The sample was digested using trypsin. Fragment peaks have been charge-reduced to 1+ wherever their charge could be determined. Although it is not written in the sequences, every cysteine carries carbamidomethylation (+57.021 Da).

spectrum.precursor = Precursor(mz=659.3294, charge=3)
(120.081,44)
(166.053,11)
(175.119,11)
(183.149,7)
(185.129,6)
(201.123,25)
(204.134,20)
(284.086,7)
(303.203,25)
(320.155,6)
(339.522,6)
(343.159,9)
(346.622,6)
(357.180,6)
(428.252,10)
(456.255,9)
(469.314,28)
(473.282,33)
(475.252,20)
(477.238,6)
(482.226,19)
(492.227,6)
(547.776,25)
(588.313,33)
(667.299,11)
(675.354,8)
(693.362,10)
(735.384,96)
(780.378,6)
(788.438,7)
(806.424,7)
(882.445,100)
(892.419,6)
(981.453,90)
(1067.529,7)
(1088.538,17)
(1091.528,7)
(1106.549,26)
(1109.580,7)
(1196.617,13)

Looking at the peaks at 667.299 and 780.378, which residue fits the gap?
Peak-to-peak difference 113.079; matches leucine or isoleucine (L/I), residue mass 113.084.

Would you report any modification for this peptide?
The answer is no.

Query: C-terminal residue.
Arginine (R).

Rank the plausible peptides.
1) SAFHSHLSNLFFDQVAR [99%]

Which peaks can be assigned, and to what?
F immonium (120.081) | y1+ (175.119) | internal LS (201.123) | internal LSNL (428.252) | y4-NH3+ (456.255) | y4+ (473.282) | b9-H2O++ (482.226) | b10++ (547.776) | y5+ (588.313) | b6+ (667.299) | y6+ (735.384) | b7+ (780.378) | y7+ (882.445) | b16-H2O++ (892.419) | b9+ (981.453) | y9+ (1109.580) | y10+ (1196.617)

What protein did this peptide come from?
Coenzyme Q-binding protein COQ10, mitochondrial (LOC126912207, A0A9R0E4R3, Spodoptera frugiperda), residues 170 to 186 (other genes whose proteins hold it: 2).